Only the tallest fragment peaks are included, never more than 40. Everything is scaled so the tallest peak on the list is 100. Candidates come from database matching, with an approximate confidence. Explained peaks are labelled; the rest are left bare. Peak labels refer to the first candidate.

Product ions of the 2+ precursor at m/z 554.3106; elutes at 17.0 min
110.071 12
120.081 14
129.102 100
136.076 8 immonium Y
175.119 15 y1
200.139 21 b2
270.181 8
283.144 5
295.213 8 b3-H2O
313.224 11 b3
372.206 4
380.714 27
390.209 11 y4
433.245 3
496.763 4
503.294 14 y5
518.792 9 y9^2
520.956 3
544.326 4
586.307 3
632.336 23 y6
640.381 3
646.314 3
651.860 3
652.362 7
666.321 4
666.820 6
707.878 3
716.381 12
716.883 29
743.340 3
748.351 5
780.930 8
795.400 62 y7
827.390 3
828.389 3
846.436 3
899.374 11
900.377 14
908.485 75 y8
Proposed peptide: AKLYELGGTR
Confidence: secure
Mass error: -1.6 ppm | Matched intensity: 45% | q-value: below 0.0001 | Taxon: Akkermansia muciniphila | Measured neutral mass: 1106.607 Da | Order taken from the database: G7-T9

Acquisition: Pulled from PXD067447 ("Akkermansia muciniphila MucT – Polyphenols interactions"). The material is from Akkermansia muciniphila ATCC BAA-835. Recorded for this sample: strain: MucT (ATCC BAA-835); material: cells; medium: basal medium; treatment: vehicle control; time: 21 h. Digestion: trypsin. The peptide ions were fragmented by HCD; the mass spectrometer was Orbitrap Exploris 480.